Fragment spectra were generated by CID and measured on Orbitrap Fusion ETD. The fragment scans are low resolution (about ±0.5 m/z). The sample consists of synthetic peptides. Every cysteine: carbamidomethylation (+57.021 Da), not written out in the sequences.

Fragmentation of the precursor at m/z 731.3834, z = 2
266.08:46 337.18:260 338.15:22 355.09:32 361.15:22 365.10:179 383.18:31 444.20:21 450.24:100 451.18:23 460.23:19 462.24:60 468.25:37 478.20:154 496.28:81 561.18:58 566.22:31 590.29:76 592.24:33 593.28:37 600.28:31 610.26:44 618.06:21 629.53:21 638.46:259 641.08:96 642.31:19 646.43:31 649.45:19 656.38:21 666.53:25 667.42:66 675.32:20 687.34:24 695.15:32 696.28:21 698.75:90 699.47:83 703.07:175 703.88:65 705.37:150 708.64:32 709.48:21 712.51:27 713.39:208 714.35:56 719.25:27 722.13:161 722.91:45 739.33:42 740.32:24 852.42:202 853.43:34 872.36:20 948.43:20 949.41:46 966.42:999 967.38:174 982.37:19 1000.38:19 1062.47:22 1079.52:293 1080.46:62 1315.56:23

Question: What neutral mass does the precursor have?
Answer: (m/z − 1.00728) × 2 = 1460.752 Da.

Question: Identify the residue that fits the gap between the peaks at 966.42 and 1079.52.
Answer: Spacing 113.10 -> leucine or isoleucine (L/I), residue mass 113.08.

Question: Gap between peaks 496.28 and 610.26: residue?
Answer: Here the gap is 113.98, a match for asparagine (N) with its residue mass of 114.04.

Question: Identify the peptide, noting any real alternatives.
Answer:
1) EGPVINFDGATTLK, 99%

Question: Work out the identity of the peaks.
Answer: b3-18 at 266.08, a4 at 355.09, y3 at 361.15, b4-18 at 365.10, b4 at 383.18, y4-18 at 444.20, y4 at 462.24, a5 at 468.25, b5-18 at 478.20, b5 at 496.28, y6 at 590.29, b6-18 at 592.24, b6-17 at 593.28, b6 at 610.26, y12(2+) at 638.46, y7-18 at 687.34, y7 at 705.37, parent-18(2+) at 722.13, b7-18 at 739.33, y8 at 852.42, y8 13C at 853.43, b8 at 872.36, y9-18 at 948.43, y9-17 at 949.41, y9 at 966.42, y9 13C at 967.38, b10-18 at 982.37, b10 at 1000.38, y10-17 at 1062.47, y10 at 1079.52, y10 13C at 1080.46

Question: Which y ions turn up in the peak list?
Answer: y3, y4, y6, y7, y8, y9, y10 and y12.

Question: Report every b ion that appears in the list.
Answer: b4, b5, b6, b8 and b10.

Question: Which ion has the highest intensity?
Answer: For m/z 966.42, the assignment is y9: the last 9 residues (NFDGATTLK), charge 1+.

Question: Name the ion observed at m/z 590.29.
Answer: m/z 590.29 is y6: the last 6 residues (GATTLK), charge 1+.